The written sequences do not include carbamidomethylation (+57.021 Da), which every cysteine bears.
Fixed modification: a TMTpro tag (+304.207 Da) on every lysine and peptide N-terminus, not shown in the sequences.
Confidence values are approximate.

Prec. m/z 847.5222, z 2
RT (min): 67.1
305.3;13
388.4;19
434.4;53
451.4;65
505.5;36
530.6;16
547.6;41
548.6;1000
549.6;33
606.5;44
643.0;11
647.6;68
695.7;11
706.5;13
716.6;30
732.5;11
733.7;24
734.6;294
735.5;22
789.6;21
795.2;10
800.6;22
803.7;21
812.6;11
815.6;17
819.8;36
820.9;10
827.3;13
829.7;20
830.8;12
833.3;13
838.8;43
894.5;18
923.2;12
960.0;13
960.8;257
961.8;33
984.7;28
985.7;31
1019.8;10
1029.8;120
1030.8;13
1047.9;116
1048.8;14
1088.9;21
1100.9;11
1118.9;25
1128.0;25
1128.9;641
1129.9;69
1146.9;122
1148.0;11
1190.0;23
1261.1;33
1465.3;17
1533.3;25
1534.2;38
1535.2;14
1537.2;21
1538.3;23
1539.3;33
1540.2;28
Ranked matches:
1. EATQILSVPK (confidence 0.99)
Formula: C64[13C]14H134N14[15N]4O22; Theoretical neutral mass: 1693.0271 Da; Precursor mass error: +1.6 ppm; Share of listed intensity explained: 78%; Protein: Lamina-associated polypeptide 2, isoform alpha (TMPO, P42166); Residues: 526-535; Residues whose order the peaks leave open: I5-S7
Interpreted peaks: b1 434.4 | y1 451.4 | b2 505.5 | y2 548.6 | y2 M+1 549.6 | b3 606.5 | y3 647.6 | b4 or y4 734.6 | parent-H2O++ 838.8 | y6 960.8 | y6 M+1 961.8 | b7-H2O 1029.8 | b7 1047.9 | b7 M+1 1048.8 | y7 1088.9 | a8 1118.9 | b8-H2O 1128.9 | b8 1146.9 | b8 M+1 1148.0 | y8 1190.0 | y9 1261.1

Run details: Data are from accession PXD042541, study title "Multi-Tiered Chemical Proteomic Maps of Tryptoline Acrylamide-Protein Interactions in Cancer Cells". The sample material stems from Homo sapiens. Experimental condition: strain: Ramos; material: cells. Digestion enzyme: trypsin. Precursors were fragmented using CID. Fragment masses are of low resolution, good to about 0.5 m/z.